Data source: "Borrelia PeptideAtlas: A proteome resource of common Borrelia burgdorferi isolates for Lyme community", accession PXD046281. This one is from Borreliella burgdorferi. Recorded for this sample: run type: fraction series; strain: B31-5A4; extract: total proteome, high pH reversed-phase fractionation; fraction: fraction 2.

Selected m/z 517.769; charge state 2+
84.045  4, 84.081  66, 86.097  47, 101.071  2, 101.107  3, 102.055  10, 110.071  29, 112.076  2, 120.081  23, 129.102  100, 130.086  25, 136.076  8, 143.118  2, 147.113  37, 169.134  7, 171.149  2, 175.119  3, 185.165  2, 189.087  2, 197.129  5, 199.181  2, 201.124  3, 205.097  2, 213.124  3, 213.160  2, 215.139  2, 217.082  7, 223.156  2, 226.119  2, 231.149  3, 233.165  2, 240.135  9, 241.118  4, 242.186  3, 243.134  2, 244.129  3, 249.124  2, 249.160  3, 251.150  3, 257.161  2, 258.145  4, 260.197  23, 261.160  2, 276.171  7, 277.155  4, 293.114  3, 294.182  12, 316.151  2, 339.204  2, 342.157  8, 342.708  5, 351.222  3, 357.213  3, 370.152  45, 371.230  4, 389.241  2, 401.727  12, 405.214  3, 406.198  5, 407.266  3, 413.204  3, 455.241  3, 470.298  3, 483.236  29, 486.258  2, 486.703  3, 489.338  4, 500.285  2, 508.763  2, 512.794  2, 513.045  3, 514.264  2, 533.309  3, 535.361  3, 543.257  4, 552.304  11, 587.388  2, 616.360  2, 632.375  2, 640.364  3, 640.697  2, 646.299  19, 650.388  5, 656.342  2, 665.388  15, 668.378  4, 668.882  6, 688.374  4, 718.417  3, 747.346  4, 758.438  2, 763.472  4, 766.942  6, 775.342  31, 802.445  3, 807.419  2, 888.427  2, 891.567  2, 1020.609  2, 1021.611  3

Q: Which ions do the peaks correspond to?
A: 147.113 [y1] | 260.197 [y2] | 258.145 [b2] | 371.230 [b3] | 775.342 [b7] | 888.427 [b8] | 129.102 [y1-H2O] | 130.086 [y1-NH3] | 242.186 [y2-H2O] | 646.299 [y6-H2O] | 240.135 [b2-H2O] | 241.118 [b2-NH3] | 101.107 [a1] | 747.346 [a7] | 508.763 [parent-H2O++] | 316.151 [internal ISN(deam)] | 84.045 [imm. E-H2O] | 84.081 [imm. K-NH3] | 86.097 [imm. L/I] | 102.055 [imm. E]

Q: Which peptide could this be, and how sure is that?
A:
1) KEISN(deam)DSLK (90%)

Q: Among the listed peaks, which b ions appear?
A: b2, b3, b7 and b8.

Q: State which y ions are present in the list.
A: y1 and y2.

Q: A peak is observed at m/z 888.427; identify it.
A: m/z: 888.427 | Ion: b8 | Description: the first 8 residues (KEISNDSL), charge 1+